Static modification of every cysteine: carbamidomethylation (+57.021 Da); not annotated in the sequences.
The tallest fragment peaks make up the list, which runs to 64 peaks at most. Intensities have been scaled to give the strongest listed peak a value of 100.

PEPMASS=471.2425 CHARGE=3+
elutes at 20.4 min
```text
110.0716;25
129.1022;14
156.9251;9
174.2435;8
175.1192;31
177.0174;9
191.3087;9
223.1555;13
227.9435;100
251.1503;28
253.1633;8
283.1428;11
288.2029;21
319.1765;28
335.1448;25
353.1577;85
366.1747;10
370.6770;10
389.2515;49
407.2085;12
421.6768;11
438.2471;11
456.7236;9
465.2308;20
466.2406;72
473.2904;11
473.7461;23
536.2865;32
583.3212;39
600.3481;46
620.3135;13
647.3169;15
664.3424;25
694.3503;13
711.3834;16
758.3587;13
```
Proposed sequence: SQHLPGQQM[Oxidation]TLR
Assignment confidence: firm, 99%
Lower-ranked matches: none
Modified residues: oxidation on M9
Matched intensity: 61%
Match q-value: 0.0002
Neutral mass: 1410.706 Da
Order not shown by the fragments: S1-H3, P5-G6
Fragment annotation: y1 (175.12), y2 (288.20), y3 (389.25), y4 (536.29), y5 (664.34), y8 2+ (473.75), b3 (353.16), b4 (466.24), b6 (620.31), y5-CH4SO (600.35), y5-NH3 (647.32), b3-H2O (335.14), b7-NH3 2+ (366.17), a4 (438.25), internal-HL-CO (223.16), internal-HL (251.15), internal-PGQ (283.14), Imm-H (110.07)

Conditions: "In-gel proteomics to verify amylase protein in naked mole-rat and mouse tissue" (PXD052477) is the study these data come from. Organisms in this study: Mus musculus and Heterocephalus glaber. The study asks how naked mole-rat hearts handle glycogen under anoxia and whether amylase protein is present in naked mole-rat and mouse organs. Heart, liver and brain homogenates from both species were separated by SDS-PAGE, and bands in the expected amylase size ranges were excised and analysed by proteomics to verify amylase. The sample: extract: in-gel tryptic digest. The digesting enzyme was trypsin. Precursors were fragmented using HCD; instrument: Orbitrap Exploris 480.